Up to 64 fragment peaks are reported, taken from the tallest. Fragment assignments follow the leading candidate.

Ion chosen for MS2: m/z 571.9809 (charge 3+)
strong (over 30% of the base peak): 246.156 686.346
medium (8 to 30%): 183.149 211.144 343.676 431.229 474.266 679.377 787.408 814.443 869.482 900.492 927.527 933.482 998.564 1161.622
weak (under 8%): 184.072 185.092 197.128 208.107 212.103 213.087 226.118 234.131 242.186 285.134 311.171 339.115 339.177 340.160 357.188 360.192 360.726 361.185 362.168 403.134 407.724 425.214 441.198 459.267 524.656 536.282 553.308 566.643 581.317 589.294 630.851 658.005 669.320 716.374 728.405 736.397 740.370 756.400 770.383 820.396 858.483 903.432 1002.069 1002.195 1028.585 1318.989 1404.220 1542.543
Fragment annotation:
246.156	y2
361.185	y3
474.266	y4
589.294	y5
686.346	y6
343.676	y6(2+)
814.443	y7
407.724	y7(2+)
927.527	y8
998.564	y9
1161.622	y10
581.317	y10(2+)
630.851	y11(2+)
679.377	y12(2+)
736.397	y13(2+)
357.188	b3
553.308	b5
716.374	b6
787.408	b7
900.492	b8
1028.585	b9
669.320	y6-NH3
226.118	b2-NH3
339.177	b3-H2O
340.160	b3-NH3
536.282	b5-NH3
770.383	b7-NH3
185.092	int PD-CO
197.128	int PV
212.103	int NP
213.087	int PD
242.186	int LK
311.171	int NPV
360.192	int PVY
425.214	int NNPV
431.229	int PVYA
441.198	int PDLD
Rank 1: KNNPVYALKPDLDAR
Confidence in the match: confident
Modifications: none | Calculated monoisotopic mass: 1712.9210 Da | Organism: Chlorobaculum tepidum | Order not shown by the fragments: K1-N2, A14-R15

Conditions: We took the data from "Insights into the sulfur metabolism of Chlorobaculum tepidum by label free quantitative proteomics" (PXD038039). Taxon: Chlorobaculum tepidum TLS. Sample details: material: whole cell lysate; time: 20 hours post incubation. Proteins were proteolysed with trypsin. The spectra were recorded with HCD fragmentation.